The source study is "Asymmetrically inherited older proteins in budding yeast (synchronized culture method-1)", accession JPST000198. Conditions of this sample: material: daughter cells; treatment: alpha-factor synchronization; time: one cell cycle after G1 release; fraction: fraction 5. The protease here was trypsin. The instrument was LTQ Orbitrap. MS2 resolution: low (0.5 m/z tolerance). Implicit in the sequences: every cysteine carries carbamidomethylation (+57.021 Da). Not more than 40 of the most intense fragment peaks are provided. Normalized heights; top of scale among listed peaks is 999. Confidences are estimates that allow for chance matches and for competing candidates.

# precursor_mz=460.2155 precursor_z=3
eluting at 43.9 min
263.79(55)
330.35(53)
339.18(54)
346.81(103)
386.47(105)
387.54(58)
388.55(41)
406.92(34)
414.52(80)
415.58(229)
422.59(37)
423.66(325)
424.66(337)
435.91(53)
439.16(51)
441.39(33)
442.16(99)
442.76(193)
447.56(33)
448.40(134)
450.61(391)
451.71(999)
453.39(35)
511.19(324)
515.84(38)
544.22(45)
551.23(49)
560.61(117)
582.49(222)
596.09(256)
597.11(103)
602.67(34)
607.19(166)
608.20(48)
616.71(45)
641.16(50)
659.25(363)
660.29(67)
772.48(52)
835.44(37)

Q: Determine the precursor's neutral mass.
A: With 1.00728 as the proton mass, (m/z − 1.00728) × 3 = 1377.625 Da.

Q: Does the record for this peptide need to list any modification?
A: No, there is none to report.

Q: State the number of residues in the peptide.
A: 11 amino acid residues.

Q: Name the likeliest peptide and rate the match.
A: {"SKDEFIDEHMK": "very strong"}

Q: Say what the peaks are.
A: [(330.35, "y5++"), (442.16, "b4-H2O"), (544.22, "y4"), (551.23, "b9++"), (582.49, "y9++"), (607.19, "b5"), (608.20, "b5 isotope"), (616.71, "b10++"), (659.25, "y5"), (660.29, "y5 isotope"), (772.48, "y6"), (835.44, "b7")]

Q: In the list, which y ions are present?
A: y4, y5, y6 and y9.

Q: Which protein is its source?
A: Protein MSN5 (MSN5, P52918), residues 835 to 845.